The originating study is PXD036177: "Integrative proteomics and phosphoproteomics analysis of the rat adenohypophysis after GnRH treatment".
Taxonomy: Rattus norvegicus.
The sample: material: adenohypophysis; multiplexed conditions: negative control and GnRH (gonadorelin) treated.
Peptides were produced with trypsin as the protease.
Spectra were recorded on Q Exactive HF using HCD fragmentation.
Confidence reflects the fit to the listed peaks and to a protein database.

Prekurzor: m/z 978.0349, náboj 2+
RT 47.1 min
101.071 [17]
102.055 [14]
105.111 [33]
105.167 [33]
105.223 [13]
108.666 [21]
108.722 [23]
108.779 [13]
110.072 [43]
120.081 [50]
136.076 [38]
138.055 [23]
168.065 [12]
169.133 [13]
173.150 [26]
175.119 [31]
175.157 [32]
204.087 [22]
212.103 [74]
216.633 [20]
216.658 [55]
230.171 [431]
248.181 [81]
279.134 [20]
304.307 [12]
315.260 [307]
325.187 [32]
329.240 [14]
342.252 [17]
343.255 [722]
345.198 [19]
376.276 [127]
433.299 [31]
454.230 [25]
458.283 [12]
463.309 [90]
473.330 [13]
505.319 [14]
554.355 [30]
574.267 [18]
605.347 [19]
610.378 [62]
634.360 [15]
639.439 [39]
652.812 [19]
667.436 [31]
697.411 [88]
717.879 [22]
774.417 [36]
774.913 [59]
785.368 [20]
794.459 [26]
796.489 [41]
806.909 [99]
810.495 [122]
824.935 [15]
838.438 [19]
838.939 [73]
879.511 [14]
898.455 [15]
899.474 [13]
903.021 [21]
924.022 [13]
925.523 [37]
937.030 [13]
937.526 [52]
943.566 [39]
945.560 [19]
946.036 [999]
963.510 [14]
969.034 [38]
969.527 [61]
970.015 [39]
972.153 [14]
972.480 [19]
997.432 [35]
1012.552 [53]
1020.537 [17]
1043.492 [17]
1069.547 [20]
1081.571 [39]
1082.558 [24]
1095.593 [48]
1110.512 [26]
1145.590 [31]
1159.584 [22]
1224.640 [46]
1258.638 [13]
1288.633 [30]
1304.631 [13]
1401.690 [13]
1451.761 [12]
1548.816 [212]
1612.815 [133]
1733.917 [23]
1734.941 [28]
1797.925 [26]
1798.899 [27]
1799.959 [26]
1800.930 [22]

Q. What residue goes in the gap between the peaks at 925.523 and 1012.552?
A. The gap comes to 87.029. The residue that fits is serine (S), residue mass 87.032.

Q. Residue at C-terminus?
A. Lysine (K)

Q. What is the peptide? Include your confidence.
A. (+229.16)-IPNIEM(+15.99)SDLSFSK(+229.16)
Reliability: 0.99
Not ruled out: none

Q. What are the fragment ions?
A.
immonium E	102.055
immonium F	120.081
intact tag	230.171
a(1)	315.260
int(PNI)	325.187
b(1)	343.255
y(1)	376.276
int(PNIE)	454.230
y(2)	463.309
b(3)	554.355
y(3)	610.378
a(4)	639.439
b(4)	667.436
y(4)	697.411
y(12)-CH4SO++	774.913
y(12)++	806.909
y(5)	810.495
b(6)-CH4SO	879.511
y(6)	925.523
precursor-CH4SO++	946.036
precursor-H2O++	969.034
precursor-NH3++	969.527
y(7)	1012.552
b(8)-CH4SO	1081.571
y(8)-CH4SO	1095.593
y(8)	1159.584
y(9)-CH4SO	1224.640
y(9)	1288.633
y(11)-CH4SO	1451.761
y(12)-CH4SO	1548.816
y(12)	1612.815

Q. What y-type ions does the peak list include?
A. y1, y2, y3, y4, y5, y6, y7, y8, y9 and y12.